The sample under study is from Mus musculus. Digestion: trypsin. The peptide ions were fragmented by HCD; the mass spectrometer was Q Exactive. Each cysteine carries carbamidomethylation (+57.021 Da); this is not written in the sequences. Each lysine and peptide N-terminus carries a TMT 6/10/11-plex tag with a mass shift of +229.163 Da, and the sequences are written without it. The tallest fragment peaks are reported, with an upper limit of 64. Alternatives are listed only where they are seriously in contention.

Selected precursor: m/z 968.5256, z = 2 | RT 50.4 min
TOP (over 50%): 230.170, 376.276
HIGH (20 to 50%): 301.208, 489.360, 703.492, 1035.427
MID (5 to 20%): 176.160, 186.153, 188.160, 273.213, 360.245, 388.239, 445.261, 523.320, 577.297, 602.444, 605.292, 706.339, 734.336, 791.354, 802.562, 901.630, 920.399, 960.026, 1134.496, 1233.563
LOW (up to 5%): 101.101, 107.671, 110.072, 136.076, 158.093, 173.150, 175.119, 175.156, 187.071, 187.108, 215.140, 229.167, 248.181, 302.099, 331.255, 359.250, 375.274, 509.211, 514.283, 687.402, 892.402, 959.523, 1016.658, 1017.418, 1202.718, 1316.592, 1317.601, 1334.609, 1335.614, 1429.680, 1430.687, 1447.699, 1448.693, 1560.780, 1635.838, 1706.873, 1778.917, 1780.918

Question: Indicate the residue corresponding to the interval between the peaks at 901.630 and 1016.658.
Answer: The spacing comes out at 115.028. That corresponds to aspartate (D), residue mass 115.027.

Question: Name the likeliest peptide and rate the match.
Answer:
- ASGCEGEDVVTLLK (very high, 99%)

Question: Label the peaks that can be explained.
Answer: internal EG at 187.071, internal TL at 215.140, intact tag at 230.170, a1 at 273.213, b1 at 301.208, internal GED at 302.099, y1-NH3 at 359.250, a2 at 360.245, y1 at 376.276, b2 at 388.239, b3 at 445.261, y2 at 489.360, a4 at 577.297, y3 at 602.444, b4 at 605.292, y4 at 703.492, a5 at 706.339, b5 at 734.336, b6 at 791.354, y5 at 802.562, a7 at 892.402, y6 at 901.630, b7 at 920.399, parent-H2O++ at 959.523, parent-H2O++ M+1 at 960.026, y7 at 1016.658, b8-H2O at 1017.418, b8 at 1035.427, b9 at 1134.496, y9 at 1202.718, b10 at 1233.563, b11-H2O at 1316.592, b11-H2O M+1 at 1317.601, b11 at 1334.609, b11 M+1 at 1335.614, b12-H2O at 1429.680, b12-H2O M+1 at 1430.687, b12 at 1447.699, b12 M+1 at 1448.693, b13 at 1560.780, y13 at 1635.838

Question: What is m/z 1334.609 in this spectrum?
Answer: At m/z 1334.609 the ion is b11, which denotes the first 11 residues (ASGCEGEDVVT), charge 1+.

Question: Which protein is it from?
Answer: Hexokinase-2 (Hk2, O08528), residues 625 to 638.

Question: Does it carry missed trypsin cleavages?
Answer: There are none.